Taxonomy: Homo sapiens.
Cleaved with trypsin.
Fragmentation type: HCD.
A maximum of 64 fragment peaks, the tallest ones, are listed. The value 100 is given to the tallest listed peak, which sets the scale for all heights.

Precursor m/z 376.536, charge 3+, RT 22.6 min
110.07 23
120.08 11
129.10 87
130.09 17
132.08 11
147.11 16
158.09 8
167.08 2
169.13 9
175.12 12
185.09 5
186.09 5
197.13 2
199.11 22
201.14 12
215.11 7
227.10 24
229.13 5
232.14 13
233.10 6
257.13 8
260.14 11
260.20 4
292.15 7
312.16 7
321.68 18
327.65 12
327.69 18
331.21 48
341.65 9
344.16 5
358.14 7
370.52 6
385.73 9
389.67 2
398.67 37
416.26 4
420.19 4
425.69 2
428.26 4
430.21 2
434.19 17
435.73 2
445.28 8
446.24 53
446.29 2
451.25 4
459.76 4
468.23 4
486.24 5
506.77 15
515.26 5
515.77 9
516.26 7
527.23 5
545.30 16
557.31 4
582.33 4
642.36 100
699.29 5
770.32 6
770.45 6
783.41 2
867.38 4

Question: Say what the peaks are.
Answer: y1-NH3 = 158.09 | internal PV-CO = 169.13 | y1 = 175.12 | internal PV = 197.13 | a2 = 199.11 | y2-NH3 = 215.11 | b2 = 227.10 | y2 = 232.14 | internal MK = 260.14 | b5 2+ = 292.15 | internal PVD = 312.16 | y6 2+ = 321.68 | y3 = 331.21 | b3 = 358.14 | y7 2+ = 385.73 | y4 = 446.24 | y8 2+ = 451.25 | b4-H2O = 468.23 | b4 = 486.24 | y9-H2O 2+ = 506.77 | y9 2+ = 515.77 | y5 = 545.30 | y6 = 642.36 | y7 = 770.45

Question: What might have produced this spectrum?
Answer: PEMKPVDVGR
Chance of being right: 0.99
Other contenders: -

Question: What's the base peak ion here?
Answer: Identity of m/z 642.36: y6 - the last 6 residues (PVDVGR), charge 1+.

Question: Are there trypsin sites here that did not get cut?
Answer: No site was missed.